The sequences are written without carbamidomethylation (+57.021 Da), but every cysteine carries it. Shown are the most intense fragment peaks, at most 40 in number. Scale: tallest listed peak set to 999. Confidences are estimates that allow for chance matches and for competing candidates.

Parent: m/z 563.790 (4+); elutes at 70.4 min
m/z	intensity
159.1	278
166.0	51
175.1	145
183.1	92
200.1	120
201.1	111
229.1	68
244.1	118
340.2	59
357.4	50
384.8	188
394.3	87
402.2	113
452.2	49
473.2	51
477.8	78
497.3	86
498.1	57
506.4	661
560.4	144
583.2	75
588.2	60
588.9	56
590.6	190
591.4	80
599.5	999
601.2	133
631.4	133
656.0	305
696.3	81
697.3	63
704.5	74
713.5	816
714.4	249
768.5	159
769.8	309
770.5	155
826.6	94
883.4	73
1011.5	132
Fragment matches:
* 159.1 = immonium W
* 175.1 = y1
* 183.1 = b2-NH3
* 200.1 = b2
* 340.2 = b4-H2O
* 384.8 = y7 2+
* 402.2 = y3
* 473.2 = b5
* 477.8 = y9 2+
* 497.3 = y10-H2O 2+
* 506.4 = y10 2+
* 560.4 = y5
* 583.2 = b6-H2O
* 599.5 = y11 2+
* 601.2 = b6
* 631.4 = y6
* 656.0 = y12 2+
* 696.3 = b7-H2O
* 704.5 = y13-H2O 2+
* 713.5 = y13 2+
* 768.5 = y7
* 769.8 = y14 2+
* 826.6 = y15 2+
* 883.4 = y8
* 1011.5 = y10
Top hit: AQSADQLIDIWGADHAGTVKR, 99%
Chemical formula: C97H154N30O32; Intensity explained: 79%; Bonds covered: 15 of 20

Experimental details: Organisms in this study: Rhizobium sp. Leaf68 and Sphingomonas sp. Leaf257. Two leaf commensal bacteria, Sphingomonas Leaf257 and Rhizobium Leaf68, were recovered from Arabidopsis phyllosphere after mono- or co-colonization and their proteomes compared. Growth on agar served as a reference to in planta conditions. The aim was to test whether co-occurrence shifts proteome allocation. Protease: trypsin. Data were collected with HCD fragmentation on Orbitrap Fusion. Fragment masses are of low resolution, good to about 0.5 m/z.